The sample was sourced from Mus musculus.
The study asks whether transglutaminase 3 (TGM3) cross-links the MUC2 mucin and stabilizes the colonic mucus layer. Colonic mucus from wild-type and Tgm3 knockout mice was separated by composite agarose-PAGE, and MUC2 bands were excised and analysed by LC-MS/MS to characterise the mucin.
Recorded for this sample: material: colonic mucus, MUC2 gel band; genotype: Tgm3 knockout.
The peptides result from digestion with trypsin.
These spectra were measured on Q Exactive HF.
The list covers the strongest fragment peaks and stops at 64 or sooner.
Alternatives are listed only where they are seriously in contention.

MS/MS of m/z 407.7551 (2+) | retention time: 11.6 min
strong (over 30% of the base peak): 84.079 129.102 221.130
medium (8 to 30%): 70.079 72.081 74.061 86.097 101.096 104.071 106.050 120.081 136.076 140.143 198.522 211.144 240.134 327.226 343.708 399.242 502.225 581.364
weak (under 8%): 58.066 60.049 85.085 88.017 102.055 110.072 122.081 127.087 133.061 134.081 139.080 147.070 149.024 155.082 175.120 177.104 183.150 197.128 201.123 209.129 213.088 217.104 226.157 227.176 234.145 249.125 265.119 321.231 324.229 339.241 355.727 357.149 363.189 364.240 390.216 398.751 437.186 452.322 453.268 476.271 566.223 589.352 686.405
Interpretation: none found
Observed mass: 813.496 Da